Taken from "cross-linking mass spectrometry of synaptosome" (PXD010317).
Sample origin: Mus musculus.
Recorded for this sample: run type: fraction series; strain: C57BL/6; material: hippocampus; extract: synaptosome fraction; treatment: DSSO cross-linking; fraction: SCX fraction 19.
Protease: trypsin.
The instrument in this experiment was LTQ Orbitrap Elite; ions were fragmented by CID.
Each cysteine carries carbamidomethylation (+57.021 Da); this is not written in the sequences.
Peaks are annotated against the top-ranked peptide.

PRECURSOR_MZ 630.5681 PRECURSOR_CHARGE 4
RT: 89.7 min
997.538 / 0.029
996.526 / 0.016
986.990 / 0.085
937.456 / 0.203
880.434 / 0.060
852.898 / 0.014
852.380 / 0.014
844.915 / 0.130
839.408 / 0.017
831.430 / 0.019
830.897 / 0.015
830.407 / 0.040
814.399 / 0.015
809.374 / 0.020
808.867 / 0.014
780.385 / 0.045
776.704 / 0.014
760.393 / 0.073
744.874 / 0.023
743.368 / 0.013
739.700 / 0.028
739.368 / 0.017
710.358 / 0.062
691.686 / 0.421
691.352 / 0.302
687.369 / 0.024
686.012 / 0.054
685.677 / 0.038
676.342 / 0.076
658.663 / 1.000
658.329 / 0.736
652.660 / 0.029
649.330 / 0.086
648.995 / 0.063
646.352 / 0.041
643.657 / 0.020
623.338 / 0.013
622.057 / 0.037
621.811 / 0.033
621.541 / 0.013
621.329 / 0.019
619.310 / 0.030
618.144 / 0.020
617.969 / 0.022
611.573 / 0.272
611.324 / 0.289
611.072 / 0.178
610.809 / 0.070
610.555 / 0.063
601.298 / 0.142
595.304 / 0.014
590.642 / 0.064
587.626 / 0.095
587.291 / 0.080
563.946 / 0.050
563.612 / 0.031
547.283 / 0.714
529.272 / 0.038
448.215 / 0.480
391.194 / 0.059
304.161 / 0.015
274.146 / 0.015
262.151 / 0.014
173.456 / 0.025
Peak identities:
m/z 304.161: y(2) +ER
m/z 391.194: y(3) +S
m/z 448.215: y(4) +G
m/z 547.283: y(5) +V
m/z 274.146: y(5)++
m/z 646.352: y(6) +V
m/z 760.393: y(7) +N
m/z 831.430: y(8) +A
m/z 743.368: y(14)++
m/z 744.874: b(13)++
m/z 844.915: b(15)++ +AE
m/z 563.612: b(15)+++
m/z 880.434: b(16)++ +A
m/z 587.291: b(16)+++
m/z 937.456: b(17)++ +N
m/z 986.990: b(18)++ +V
m/z 658.329: b(18)+++
m/z 691.352: b(19)+++ +V
m/z 710.358: b(20)+++ +G
m/z 739.368: b(21)+++ +S
m/z 529.272: y(5)-H2O
m/z 814.399: y(8)-NH3
m/z 563.946: b(15)+++ iso1
m/z 587.626: b(16)+++ iso1
m/z 658.663: b(18)+++ iso1
m/z 691.686: b(19)+++ iso1
m/z 739.700: b(21)+++ iso1
ID: SHILSPRNEPLEDAEANVVGSER [0.99]
Elemental formula: C105H171N33O39 | Calculated monoisotopic mass: 2518.2412 Da | Error: +0.8 ppm | Cleavages seen: 9 of 22 | Source protein: Neurabin-1 (Ppp1r9a, H3BJD6) | Neutral mass: 2518.243 Da | Residues the ladder does not order: S1-E9, P10-D13, A14-E15, E22-R23